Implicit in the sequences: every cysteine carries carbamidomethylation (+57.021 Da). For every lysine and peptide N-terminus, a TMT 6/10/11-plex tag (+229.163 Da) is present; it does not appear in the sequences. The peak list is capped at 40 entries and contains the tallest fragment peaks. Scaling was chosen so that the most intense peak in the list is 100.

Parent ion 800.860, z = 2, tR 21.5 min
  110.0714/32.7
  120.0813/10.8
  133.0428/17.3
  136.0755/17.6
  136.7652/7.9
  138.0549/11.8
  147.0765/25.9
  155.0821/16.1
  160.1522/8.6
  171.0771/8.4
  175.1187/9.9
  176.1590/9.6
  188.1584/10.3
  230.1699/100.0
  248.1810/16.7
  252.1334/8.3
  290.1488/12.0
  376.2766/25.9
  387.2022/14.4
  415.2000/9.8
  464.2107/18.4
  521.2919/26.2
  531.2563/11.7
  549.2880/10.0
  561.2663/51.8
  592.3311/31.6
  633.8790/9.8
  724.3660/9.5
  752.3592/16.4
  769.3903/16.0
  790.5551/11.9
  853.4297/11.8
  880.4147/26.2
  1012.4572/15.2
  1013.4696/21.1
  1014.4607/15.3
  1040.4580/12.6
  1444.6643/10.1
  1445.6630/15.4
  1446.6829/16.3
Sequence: GSFACQCPPGYQ (99%)
Mods: only the fixed ones; Chemical formula: C66[13C]4H102N17[15N]O21S2; Explained intensity: 54%; Backbone bonds with an ion: 7 of 11; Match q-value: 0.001; Peptide ends: one end was not made by the enzyme; Residues the ladder does not order: G1-F3, P9-Y11
Marked peaks:
  110.0714/32.7 <?>
  120.0813/10.8 <imm. F>
  133.0428/17.3 <imm. C(cam)>
  136.0755/17.6 <imm. Y>
  136.7652/7.9 <?>
  138.0549/11.8 <?>
  147.0765/25.9 <y1>
  155.0821/16.1 <?>
  160.1522/8.6 <?>
  171.0771/8.4 <?>
  175.1187/9.9 <?>
  176.1590/9.6 <?>
  188.1584/10.3 <?>
  230.1699/100.0 <tag ion>
  248.1810/16.7 <?>
  252.1334/8.3 <int PPG>
  290.1488/12.0 <?>
  376.2766/25.9 <?>
  387.2022/14.4 <?>
  415.2000/9.8 <int PPGY>
  464.2107/18.4 <y4>
  521.2919/26.2 <b3>
  531.2563/11.7 <?>
  549.2880/10.0 <?>
  561.2663/51.8 <y5>
  592.3311/31.6 <b4>
  633.8790/9.8 <?>
  724.3660/9.5 <a5>
  752.3592/16.4 <b5>
  769.3903/16.0 <?>
  790.5551/11.9 <?>
  853.4297/11.8 <?>
  880.4147/26.2 <b6>
  1012.4572/15.2 <a7>
  1013.4696/21.1 <?>
  1014.4607/15.3 <?>
  1040.4580/12.6 <b7>
  1444.6643/10.1 <?>
  1445.6630/15.4 <?>
  1446.6829/16.3 <?>

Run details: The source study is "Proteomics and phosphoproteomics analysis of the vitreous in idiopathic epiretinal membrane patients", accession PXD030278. Organism of origin: Homo sapiens. Sample conditions: material: vitreous humor. Protease used: trypsin. Peptides were fragmented with HCD and the spectra were recorded on Orbitrap Exploris 480.